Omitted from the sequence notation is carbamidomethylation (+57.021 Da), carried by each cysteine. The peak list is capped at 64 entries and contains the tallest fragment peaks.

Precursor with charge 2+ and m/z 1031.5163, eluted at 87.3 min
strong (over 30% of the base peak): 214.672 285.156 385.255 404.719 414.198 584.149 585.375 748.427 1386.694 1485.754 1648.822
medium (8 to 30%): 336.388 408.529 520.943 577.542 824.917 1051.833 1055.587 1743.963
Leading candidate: (ac)-SGGK(ac)YVDSEGHLYTVPIR (probable, 90%)
PTMs: acetylation on the N-terminus and acetylation on K4
Monoisotopic mass: 2061.0167 Da
Mass error: +0.6 ppm
Share of listed intensity explained: 67%
Cleavages seen: 7 of 17
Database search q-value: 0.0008
Source protein: Caveolin-1 (CAV1, Q03135)
Protein positions: 2-19
Species: Homo sapiens
Observed mass: 2061.018 Da
Order not shown by the fragments: S1-K4, D7-E9, G10-L12, T14-V15, P16-R18
Peak assignments:
285.156: internal GGK(ac)
385.255: y3
414.198: b4
585.375: y5
748.427: y6
824.917: y14++
1055.587: y9
1386.694: y12
1485.754: y13
1648.822: y14

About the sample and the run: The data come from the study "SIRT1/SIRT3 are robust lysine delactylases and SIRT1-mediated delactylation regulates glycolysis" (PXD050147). The sample comes from Homo sapiens. The sample: strain: HepG2; material: cells; health: hepatoblastoma; genotype: wild type; extract: lysine acetylation peptide enrichment (pan anti-Kac). Proteolytic enzyme: trypsin. Instrument: Q Exactive HF; fragmentation: HCD.